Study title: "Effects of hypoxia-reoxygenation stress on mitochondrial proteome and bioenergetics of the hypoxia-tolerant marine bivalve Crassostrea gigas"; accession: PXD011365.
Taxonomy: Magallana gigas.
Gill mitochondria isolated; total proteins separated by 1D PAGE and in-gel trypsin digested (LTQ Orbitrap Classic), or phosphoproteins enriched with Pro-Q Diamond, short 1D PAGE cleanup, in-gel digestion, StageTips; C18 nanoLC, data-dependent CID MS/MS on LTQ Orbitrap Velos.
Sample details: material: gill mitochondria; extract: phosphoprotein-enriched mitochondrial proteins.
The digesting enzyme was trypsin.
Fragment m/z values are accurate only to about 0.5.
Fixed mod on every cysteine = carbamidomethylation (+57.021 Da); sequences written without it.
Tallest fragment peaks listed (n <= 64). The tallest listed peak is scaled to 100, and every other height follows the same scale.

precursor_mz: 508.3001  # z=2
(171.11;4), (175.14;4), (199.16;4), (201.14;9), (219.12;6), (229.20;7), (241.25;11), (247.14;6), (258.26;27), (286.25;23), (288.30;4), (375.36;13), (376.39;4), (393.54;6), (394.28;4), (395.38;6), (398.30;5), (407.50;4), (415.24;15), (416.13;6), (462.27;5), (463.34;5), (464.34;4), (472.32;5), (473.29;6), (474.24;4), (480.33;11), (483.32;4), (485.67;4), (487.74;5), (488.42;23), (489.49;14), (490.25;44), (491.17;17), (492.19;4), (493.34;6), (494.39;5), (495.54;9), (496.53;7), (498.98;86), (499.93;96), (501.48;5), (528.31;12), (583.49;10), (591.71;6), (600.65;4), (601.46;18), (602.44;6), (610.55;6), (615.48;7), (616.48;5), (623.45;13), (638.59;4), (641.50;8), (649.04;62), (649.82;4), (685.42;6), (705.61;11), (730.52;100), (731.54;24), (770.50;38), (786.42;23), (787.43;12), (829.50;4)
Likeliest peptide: WVEIISLR - 0.99
Formula: C48H78N12O12
Precursor mass error: -0.6 ppm
Intensity explained: 43%
Precursor neutral mass: 1014.586 Da
What each peak is: 175.14: y1, 258.26: a2, 286.25: b2, 288.30: y2, 375.36: y3, 376.39: y3 iso1, 415.24: b3, 416.13: b3 iso1, 488.42: y4, 498.98: prec-H2O(2+), 528.31: b4, 583.49: y5-H2O, 601.46: y5, 602.44: y5 iso1, 623.45: b5-H2O, 641.50: b5, 730.52: y6, 731.54: y6 iso1, 829.50: y7